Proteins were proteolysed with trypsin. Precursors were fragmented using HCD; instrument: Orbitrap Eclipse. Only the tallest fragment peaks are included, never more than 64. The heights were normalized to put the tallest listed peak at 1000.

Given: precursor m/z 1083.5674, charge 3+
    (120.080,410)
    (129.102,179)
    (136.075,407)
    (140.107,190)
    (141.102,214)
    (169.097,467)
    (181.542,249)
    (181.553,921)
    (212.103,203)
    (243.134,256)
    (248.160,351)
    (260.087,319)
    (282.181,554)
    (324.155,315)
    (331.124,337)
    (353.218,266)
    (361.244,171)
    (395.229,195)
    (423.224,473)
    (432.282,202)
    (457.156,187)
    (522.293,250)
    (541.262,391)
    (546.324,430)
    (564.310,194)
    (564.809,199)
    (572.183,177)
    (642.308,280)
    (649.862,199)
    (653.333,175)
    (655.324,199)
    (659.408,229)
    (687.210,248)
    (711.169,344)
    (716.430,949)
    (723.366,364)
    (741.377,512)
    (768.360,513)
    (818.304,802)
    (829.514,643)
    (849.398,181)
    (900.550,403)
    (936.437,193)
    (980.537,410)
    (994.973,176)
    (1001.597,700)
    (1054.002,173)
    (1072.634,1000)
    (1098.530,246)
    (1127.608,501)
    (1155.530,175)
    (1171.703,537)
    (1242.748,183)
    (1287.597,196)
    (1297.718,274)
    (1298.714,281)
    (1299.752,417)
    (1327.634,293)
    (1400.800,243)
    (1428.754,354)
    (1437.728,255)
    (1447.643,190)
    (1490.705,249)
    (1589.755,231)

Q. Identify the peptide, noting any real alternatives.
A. SGDAPLTVN(deam)ELGTAYVSATTGAVATALGLNALTK, 0.90

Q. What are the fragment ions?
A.
m/z 129.102: y1-H2O
m/z 136.075: imm Y
m/z 141.102: int AP-CO
m/z 169.097: int AP
m/z 243.134: int EL
m/z 248.160: y2
m/z 260.087: b3
m/z 282.181: int APL
m/z 331.124: b4
m/z 361.244: y3
m/z 432.282: y4
m/z 541.262: b6
m/z 546.324: y5
m/z 642.308: b7
m/z 659.408: y6
m/z 716.430: y7
m/z 723.366: b8-H2O
m/z 741.377: b8
m/z 829.514: y8
m/z 900.550: y9
m/z 1001.597: y10
m/z 1072.634: y11
m/z 1098.530: b11
m/z 1171.703: y12
m/z 1242.748: y13
m/z 1299.752: y14
m/z 1327.634: b14
m/z 1400.800: y15
m/z 1490.705: b15
m/z 1589.755: b16